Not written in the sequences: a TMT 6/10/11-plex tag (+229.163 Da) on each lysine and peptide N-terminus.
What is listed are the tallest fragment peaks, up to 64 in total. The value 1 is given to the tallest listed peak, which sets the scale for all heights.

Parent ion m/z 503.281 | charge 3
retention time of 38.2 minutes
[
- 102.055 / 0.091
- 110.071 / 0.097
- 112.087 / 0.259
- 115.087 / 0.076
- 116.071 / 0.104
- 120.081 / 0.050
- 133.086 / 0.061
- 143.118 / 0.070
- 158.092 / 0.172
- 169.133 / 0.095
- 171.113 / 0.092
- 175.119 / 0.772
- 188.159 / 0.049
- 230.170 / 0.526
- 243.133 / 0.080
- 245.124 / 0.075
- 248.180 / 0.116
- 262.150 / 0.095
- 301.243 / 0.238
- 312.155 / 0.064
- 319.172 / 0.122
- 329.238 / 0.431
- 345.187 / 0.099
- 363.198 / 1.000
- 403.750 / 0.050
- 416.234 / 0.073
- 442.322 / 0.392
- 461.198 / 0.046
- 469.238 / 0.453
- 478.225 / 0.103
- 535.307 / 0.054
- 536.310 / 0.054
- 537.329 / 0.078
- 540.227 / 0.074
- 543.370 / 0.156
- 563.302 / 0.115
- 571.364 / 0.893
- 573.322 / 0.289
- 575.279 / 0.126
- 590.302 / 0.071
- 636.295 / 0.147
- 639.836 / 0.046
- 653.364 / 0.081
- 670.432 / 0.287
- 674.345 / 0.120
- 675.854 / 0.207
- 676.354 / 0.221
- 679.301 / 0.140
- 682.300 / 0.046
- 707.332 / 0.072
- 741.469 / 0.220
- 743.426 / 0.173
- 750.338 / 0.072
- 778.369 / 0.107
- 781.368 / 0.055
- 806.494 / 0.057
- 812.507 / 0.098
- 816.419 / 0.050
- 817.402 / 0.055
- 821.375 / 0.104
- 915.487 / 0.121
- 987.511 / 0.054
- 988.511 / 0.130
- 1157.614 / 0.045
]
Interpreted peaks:
- 102.055: imm(E)
- 112.087: imm(R-NH3)
- 143.118: int. VA-CO
- 158.092: y1-NH3
- 171.113: int. VA
- 175.119: y1
- 230.170: whole tag
- 243.133: int. LE
- 245.124: y2-NH3
- 262.150: y2
- 301.243: a1
- 329.238: b1
- 345.187: y3-H2O
- 363.198: y3
- 442.322: b2
- 469.238: y9(2+)
- 543.370: a3
- 571.364: b3
- 590.302: y11(2+)
- 670.432: b4
- 679.301: y6-NH3
- 741.469: b5
- 750.338: y7-NH3
- 812.507: b6
- 821.375: y8-NH3
Suggested sequence: VLEVAAPVDTSR with a sodium ion in place of a proton (+21.982 Da); the site is not settled (0.90)
From protein: Copper chaperone PCu(A)C (D1114_16400, A0AAX1UHT2)
Position in protein: 134-145
Species: Cereibacter sphaeroides

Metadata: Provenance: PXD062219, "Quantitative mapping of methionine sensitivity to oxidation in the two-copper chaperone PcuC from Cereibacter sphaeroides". Organism(s): Cereibacter sphaeroides. Conditions of this sample: material: purified recombinant protein (PcuC). The sample was digested using trypsin. The mass spectrometer used for acquisition was Q Exactive.